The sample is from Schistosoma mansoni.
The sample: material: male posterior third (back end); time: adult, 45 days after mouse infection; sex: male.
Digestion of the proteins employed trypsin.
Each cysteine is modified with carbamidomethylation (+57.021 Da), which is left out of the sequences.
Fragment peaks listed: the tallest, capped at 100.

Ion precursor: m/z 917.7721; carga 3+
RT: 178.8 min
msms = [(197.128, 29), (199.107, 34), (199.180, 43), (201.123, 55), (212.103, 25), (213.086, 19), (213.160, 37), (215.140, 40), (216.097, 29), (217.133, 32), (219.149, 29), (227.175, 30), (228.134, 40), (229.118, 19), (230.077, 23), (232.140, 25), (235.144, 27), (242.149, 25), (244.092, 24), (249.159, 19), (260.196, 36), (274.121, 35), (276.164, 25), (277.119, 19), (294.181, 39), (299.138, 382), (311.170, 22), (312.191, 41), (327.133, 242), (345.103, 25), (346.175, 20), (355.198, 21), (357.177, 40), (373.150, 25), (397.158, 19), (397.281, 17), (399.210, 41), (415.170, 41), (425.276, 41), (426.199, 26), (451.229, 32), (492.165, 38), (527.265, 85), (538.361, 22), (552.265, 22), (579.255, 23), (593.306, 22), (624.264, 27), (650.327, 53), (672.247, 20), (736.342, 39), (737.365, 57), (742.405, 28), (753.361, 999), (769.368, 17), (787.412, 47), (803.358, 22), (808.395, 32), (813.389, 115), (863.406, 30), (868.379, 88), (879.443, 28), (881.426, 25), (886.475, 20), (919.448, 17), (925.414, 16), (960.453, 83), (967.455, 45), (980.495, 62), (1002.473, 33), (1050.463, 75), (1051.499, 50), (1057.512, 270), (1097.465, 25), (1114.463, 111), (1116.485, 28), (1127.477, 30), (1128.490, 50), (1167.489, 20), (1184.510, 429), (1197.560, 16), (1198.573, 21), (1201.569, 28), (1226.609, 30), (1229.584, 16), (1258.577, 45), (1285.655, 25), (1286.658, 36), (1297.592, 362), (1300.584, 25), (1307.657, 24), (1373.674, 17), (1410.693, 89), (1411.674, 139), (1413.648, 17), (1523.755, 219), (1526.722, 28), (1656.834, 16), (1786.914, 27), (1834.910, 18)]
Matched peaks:
y3	399.210
y4	527.265
y6	753.361
y7	868.379
y8	967.455
y9	1127.477
y10	1184.510
y11	1297.592
y12	1410.693
y13	1523.755
b2	327.133
b3	426.199
y6-NH3	736.342
y10-NH3	1167.489
b9-H2O	1097.465
a2	299.138
TI-H2O internal	197.128
PT internal	199.107
IL-CO internal	199.180
DP internal	213.086
TI internal	215.140
IL internal	227.175
DN internal	230.077
PTI-H2O internal	294.181
PTI internal	312.191
DND internal	345.103
LILG internal	397.281
PTIL internal	425.276
PTILI internal	538.361
Suggested sequence: YYVFDNDPTILILGCVDPEQHSR
ID confidence: almost certain, 99%
Modifications: only the fixed ones; Molecular formula: C123H183N31O39S; Precursor error: -2.4 ppm; Bonds covered: 12 of 22; Order not shown by the fragments: F4-I10, P18-E19, H21-R23